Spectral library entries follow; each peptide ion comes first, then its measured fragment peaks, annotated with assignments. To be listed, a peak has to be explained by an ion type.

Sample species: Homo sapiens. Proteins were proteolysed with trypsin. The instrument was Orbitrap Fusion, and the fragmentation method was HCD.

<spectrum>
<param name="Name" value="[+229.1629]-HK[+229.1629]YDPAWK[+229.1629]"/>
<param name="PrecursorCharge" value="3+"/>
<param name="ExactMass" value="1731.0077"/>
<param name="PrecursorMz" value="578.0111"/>
<mz>110.071 136.075 230.170 362.746 367.229 376.275 444.280 501.792 562.358 633.391 678.880 683.402 730.445 1002.577</mz>
<intensity>82 33 234 34 25 166 24 1000 88 35 33 70 681 44</intensity>
<annotation>"imm(H)" "imm(Y)" "whole tag" "b2++" "b1" "y1" "b3++" "b4++" "y2" "y3" "b7++" "y7++" "y4" "b4"</annotation>
</spectrum>
Probability correct: 99%

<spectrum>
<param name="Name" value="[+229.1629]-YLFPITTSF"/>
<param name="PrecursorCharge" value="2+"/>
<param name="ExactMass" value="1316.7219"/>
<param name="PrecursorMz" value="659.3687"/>
<mz>120.081 161.092 166.086 171.076 175.108 183.149 185.092 189.087 203.103 211.144 230.170 235.108 253.118 294.181 312.191 354.166 365.238 393.233 478.323 506.318 625.391 653.386 750.439 835.529 863.524 936.576 946.562 964.570 1047.608</mz>
<intensity>91 49 120 40 24 46 54 59 17 18 38 29 171 90 29 12 21 82 28 266 61 1000 65 65 258 15 67 72 20</intensity>
<annotation>"imm(F)" "internal TS-CO" "y1" "internal TS-H2O" "internal TT-CO" "internal PI-CO" "internal TT-H2O" "internal TS" "internal TT" "internal PI" "whole tag" "y2-H2O" "y2" "internal PIT-H2O" "internal PIT" "y3" "a1" "b1" "a2" "b2" "a3" "b3" "b4" "a5" "b5" "a6" "b6-H2O" "b6" "b7-H2O"</annotation>
</spectrum>
Probability correct: 99%

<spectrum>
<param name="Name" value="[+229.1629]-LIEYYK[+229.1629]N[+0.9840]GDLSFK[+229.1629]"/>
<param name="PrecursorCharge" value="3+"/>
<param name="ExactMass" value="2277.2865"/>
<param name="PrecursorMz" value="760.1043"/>
<mz>120.080 136.075 230.170 315.259 343.253 376.276 456.338 523.344 585.382 610.377 634.886 684.399 692.400 723.459 748.447 754.105 754.439 765.928 778.424 834.968 847.465 878.479 895.509 911.505 911.986 912.487 968.525 1010.534 1383.797</mz>
<intensity>45 45 445 84 240 263 124 156 133 109 119 40 1000 302 68 75 114 36 310 38 119 43 715 45 95 140 167 222 32</intensity>
<annotation>"imm(F)" "imm(Y)" "whole tag" "a1" "b1" "y1" "b2" "y2" "b3" "y3" "b6++" "y8++" "b7++" "y4" "b4" "precursor-H2O+++" "precursor-H2O+++ M+1" "y9++" "b9++" "b10++" "y10++" "b11++" "y6" "b5" "y11++" "y11++ M+1" "y12++" "y7" "b7"</annotation>
</spectrum>
Probability correct: 99%

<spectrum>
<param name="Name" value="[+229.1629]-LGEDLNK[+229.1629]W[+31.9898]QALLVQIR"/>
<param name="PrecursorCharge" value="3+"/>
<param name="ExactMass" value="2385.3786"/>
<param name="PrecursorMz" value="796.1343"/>
<mz>175.119 230.170 288.202 315.258 343.254 515.331 529.318 614.870 644.345 723.903 741.498 757.430 758.457 787.930 790.131 790.461 812.536 823.453 871.478 872.030 879.995 929.535 930.040 936.538 940.596 986.072 1022.572 1050.100 1050.603 1141.638 1158.663</mz>
<intensity>612 1000 129 180 326 141 163 189 807 150 179 162 126 214 131 531 149 553 129 688 541 167 211 623 172 430 558 208 344 539 152</intensity>
<annotation>"y1" "whole tag" "y2" "a1" "b1" "y4" "b3" "b7++" "b4" "b8++" "y6" "b5" "y10++" "b9++" "precursor-H2O+++" "precursor-NH3+++" "y7" "b10++" "b6" "y12++" "b11++" "y13++" "y13++ M+1" "b12++" "y8" "b13++" "y15++" "b14++" "b14++ M+1" "y9-NH3" "y9"</annotation>
</spectrum>
Probability correct: 90%

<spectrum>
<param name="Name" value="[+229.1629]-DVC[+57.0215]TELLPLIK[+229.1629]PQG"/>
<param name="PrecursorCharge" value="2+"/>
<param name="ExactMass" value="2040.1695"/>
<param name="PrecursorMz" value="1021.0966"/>
<mz>226.119 230.170 301.150 345.197 416.270 444.266 604.295 658.408 681.486 705.344 771.494 806.389 834.386 871.020 884.577 947.471 981.630 1032.565 1060.554 1094.713 1207.794 1270.690 1383.769 1597.916 1741.036</mz>
<intensity>45 633 113 218 65 151 139 376 309 91 101 93 525 841 46 672 808 69 1000 145 72 138 123 41 54</intensity>
<annotation>"internal PQ" "whole tag" "y3" "b1" "a2" "b2" "b3" "y4" "internal PLIK[+229.1629]" "b4" "y5" "a5" "b5" "b11++" "y6" "b6" "y7" "a7" "b7" "y8" "y9" "b9" "b10" "y12" "b11"</annotation>
</spectrum>
Probability correct: 99%